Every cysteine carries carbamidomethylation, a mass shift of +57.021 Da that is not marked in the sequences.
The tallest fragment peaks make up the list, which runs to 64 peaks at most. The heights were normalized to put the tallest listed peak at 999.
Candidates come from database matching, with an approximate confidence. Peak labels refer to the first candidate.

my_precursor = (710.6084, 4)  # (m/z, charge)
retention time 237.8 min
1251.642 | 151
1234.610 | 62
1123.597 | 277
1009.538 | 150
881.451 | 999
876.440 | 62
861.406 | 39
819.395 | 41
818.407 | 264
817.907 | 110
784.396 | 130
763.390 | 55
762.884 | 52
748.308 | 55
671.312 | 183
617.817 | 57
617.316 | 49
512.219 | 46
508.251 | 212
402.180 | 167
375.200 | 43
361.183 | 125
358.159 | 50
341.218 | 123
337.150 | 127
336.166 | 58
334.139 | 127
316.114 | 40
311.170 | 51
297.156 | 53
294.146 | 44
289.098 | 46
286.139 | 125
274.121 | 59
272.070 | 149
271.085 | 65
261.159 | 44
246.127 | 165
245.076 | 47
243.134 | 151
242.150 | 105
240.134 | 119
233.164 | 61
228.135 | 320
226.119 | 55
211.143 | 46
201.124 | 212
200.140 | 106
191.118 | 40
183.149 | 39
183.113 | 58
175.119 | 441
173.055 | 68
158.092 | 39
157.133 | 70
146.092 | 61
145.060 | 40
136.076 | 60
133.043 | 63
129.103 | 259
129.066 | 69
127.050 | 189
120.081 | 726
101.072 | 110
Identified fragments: y_1 +R (175.119) | y_3 +AD (361.183) | y_4 +F (508.251) | y_5 +Y (671.312) | y_5(2+) (336.166) | y_6 +L (784.396) | y_7 +P (881.451) | y_8 +K (1009.538) | y_9 +N (1123.597) | y_9(3+) (375.200) | y_10 +Q (1251.642) | y_12(2+) +CI (762.884) | y_14(2+) +VQ (876.440) | b_2 +GD (173.055) | b_3 +L (286.139) | b_7 (748.308) | b_8 +L (861.406) | y_1-17 (158.092) | y_10-17 (1234.610) | y_10-18(2+) (617.316) | y_10-17(2+) (617.817) | y_13-18(2+) (817.907) | y_13-17(2+) (818.407) | a_2 (145.060) | internal PL-28 (183.149) | internal LN-28 (200.140) | internal PL (211.143) | internal LN (228.135) | internal FL-28 (233.164) | internal IQ (242.150) | internal LE (243.134) | internal EN(deam) (245.076) | internal CI-28 (246.127) | internal FL (261.159) | internal CI (274.121) | internal QC (289.098) | internal EN(deam)A (316.114) | internal N(deam)AF (334.139) | internal LNL (341.218) | internal DLE (358.159) | internal QCI (402.180) | imm Q (101.072) | imm F (120.081) | imm C(cam) (133.043) | imm Y (136.076) | y_12(2+) M+1 (763.390)
Best hit: GDLEN(deam)AFLNLVQCIQNKPLYFADR (80%) / GDLENAFLN(deam)LVQCIQNKPLYFADR (15%)
From protein: Annexin A2 (ANXA2, P07355)
Residues: 250-273
Neutral mass: 2838.404 Da

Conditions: Sample source (organism): Homo sapiens. Sample details: strain: HUVEC (primary human umbilical vein endothelial cells); material: endothelial cells; extract: cytoplasmic protein fraction; treatment: untreated control; method: Q Exactive, data-dependent acquisition, label-free. Protease: trypsin. The technique used to fragment the peptides was HCD.